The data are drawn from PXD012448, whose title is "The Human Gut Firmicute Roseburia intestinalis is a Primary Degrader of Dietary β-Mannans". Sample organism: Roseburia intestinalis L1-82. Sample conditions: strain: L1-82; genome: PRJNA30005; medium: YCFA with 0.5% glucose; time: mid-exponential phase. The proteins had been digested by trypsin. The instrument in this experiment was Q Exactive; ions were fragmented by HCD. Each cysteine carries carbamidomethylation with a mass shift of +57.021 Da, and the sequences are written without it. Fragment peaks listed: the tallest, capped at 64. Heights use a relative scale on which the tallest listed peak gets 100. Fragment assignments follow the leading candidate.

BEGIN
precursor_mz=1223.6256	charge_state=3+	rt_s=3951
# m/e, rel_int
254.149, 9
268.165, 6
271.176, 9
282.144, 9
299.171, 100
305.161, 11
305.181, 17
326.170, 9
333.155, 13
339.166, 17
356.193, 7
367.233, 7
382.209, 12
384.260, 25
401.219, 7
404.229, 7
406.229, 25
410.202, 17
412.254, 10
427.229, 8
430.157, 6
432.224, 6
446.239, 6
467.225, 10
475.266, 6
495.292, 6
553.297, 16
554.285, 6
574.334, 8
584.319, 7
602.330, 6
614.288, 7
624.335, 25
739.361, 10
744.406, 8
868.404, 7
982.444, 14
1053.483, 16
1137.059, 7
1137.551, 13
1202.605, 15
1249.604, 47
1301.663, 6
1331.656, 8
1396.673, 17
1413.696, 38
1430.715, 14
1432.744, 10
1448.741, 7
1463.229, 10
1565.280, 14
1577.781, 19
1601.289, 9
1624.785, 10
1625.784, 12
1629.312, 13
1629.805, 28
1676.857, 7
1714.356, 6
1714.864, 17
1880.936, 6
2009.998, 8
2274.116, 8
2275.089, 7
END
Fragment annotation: 305.18 (y3), 406.23 (y4), 553.30 (y5), 624.34 (y6), 739.36 (y7), 868.40 (y8), 982.44 (y9), 1053.48 (y10), 1249.60 (y12), 1396.67 (y13), 1624.79 (y15), 1137.06 (y20(2+)), 1413.70 (y25(2+)), 1463.23 (y26(2+)), 1565.28 (y28(2+)), 1629.31 (y30(2+)), 1714.36 (y32(2+)), 299.17 (b3), 412.25 (b4), 744.41 (b8), 282.14 (b3-17), 271.18 (a3), 384.26 (a4), 268.17 (int PVA), 326.17 (int VPE), 333.16 (int GAGF), 356.19 (int QGIG), 382.21 (int PVAN), 401.22 (int GFVP), 430.16 (int ANED), 554.29 (int PEVLD), 1137.55 (y20(2+) isotope), 1625.78 (y15 isotope), 1629.81 (y30(2+) isotope), 1714.86 (y32(2+) isotope)
Best candidate: IQGIGAGFVPEVLDTRIYDEVFPVANEDAFTTGK, near certain, 99%
Modifications: none; Chemical formula: C167H254N40O53; Mass error: +3.8 ppm; Share of listed intensity explained: 69%; Bonds covered: 18 of 33